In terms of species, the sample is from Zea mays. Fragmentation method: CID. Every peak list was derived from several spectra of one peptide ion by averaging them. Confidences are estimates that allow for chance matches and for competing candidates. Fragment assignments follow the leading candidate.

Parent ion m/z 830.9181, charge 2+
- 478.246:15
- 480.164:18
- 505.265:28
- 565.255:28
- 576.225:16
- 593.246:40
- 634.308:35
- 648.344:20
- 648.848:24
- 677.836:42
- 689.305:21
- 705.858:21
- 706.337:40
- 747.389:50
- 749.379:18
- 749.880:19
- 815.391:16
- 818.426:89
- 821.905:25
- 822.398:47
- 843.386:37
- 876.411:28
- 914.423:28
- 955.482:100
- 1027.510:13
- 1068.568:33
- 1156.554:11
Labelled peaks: 505.265 y(5) | 634.308 y(6) | 747.389 y(7) | 818.426 y(8) | 955.482 y(9) | 478.246 y(9)++ | 1068.568 y(10) | 648.344 y(12)++ | 705.858 y(13)++ | 749.379 y(14)++ | 480.164 b(4) | 593.246 b(5) | 706.337 b(6) | 843.386 b(7) | 914.423 b(8) | 1027.510 b(9) | 1156.554 b(10) | 576.225 b(5)-NH3 | 689.305 b(6)-NH3 | 565.255 a(5) | 815.391 a(7) | 821.905 precursor-H2O++ | 822.398 precursor-NH3++ | 648.848 y(12)++ 13C | 749.880 y(14)++ 13C
Candidates:
* YSDNLLHALEGVSSR - near certain
Monoisotopic mass: 1659.8216 Da